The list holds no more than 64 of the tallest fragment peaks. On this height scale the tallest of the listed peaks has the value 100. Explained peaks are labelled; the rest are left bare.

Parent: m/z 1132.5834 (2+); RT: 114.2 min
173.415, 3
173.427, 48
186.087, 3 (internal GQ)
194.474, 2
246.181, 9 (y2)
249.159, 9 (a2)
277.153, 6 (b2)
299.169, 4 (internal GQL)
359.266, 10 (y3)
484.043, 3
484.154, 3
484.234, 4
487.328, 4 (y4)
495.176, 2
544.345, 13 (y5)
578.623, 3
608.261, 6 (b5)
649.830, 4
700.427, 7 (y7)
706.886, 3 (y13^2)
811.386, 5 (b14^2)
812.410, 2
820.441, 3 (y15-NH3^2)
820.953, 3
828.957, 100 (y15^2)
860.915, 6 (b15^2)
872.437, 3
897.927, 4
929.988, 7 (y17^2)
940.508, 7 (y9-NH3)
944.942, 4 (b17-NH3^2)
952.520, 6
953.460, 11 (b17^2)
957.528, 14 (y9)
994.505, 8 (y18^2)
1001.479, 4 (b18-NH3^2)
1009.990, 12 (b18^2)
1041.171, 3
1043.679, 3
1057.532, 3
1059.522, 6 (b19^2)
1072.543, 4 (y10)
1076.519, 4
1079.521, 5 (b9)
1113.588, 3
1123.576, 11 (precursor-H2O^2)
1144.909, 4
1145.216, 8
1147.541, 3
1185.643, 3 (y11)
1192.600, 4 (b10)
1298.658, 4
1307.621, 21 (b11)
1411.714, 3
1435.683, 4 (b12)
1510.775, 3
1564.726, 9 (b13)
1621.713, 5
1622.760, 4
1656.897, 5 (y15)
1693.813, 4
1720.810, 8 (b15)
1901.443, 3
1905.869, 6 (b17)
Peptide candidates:
- IYESDPFARLDQEGVGQLVK - 99%
Precursor error: +1.7 ppm
Explained intensity: 70%
Bonds covered: 15 of 19
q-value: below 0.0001

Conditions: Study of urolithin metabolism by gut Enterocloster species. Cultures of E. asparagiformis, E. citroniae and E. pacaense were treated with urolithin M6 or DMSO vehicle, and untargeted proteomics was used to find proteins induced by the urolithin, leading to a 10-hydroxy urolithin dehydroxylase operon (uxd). Sample details: material: cell lysate; treatment: vehicle (DMSO); time: 4 h. Protease: trypsin. Run on Orbitrap Fusion.